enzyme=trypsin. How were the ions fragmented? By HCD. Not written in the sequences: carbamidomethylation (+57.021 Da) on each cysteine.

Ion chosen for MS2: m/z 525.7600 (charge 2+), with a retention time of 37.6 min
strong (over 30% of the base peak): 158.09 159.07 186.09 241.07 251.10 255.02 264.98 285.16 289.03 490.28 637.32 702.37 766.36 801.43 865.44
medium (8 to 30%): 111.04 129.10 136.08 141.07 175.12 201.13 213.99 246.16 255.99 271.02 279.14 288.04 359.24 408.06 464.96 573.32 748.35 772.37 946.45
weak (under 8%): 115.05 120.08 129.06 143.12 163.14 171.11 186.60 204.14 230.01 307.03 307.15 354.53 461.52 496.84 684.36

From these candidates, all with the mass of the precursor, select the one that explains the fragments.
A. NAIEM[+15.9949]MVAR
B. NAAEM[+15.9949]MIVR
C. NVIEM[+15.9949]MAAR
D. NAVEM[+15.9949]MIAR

Option: D; peptide: NAVEM[+15.9949]MIAR.

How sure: 95%
Fragment annotation: 158.09 (a2), 175.12 (y1), 186.09 (b2), 246.16 (y2), 285.16 (b3), 359.24 (y3), 490.28 (y4), 573.32 (y5-CH4SO), 637.32 (y5), 702.37 (y6-CH4SO), 748.35 (y6-H2O), 766.36 (y6), 801.43 (y7-CH4SO), 865.44 (y7)